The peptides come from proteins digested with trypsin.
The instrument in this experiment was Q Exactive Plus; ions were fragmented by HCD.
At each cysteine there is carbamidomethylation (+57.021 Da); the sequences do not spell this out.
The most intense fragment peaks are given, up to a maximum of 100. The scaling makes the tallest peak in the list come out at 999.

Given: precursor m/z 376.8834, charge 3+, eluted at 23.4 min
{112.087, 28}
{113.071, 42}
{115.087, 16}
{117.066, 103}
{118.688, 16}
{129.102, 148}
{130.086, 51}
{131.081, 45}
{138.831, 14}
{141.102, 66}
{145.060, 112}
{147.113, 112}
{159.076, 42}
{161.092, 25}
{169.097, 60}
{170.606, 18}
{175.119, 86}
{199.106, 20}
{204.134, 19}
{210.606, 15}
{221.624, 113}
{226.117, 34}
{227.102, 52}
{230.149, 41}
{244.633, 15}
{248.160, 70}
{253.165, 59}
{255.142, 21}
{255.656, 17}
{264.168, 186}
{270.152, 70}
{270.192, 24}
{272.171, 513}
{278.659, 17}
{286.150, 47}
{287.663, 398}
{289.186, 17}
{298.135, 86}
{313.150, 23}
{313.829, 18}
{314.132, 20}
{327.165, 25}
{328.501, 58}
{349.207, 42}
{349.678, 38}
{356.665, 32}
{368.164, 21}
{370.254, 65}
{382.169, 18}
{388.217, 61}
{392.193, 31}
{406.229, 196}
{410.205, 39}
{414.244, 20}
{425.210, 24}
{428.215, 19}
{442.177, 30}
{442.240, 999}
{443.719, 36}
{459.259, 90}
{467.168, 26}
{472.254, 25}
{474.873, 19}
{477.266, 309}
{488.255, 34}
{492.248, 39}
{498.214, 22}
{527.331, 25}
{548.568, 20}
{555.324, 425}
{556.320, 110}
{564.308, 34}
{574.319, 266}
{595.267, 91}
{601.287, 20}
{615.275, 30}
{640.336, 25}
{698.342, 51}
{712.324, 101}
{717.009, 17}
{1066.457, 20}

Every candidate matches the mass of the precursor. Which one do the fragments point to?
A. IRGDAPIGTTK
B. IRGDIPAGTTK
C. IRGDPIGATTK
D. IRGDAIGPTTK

Candidate B: IRGDIPAGTTK.

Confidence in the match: 99%
Peak identities:
112.087 imm. R-NH3
129.102 y1-H2O
130.086 y1-NH3
131.081 internal GT-CO
141.102 internal PA-CO
147.113 y1
159.076 internal GT
169.097 internal PA
221.624 b4²⁺
226.117 internal PAG
230.149 y2-H2O
248.160 y2
253.165 b2-NH3
270.192 b2
278.659 y6-H2O²⁺
287.663 y6²⁺
327.165 internal PAGT
349.207 y3
388.217 y4-H2O
406.229 y4
414.244 a4
425.210 b4-NH3
428.215 internal PAGTT
442.240 b4
459.259 y5-H2O
477.266 y5
527.331 a5
555.324 b5
574.319 y6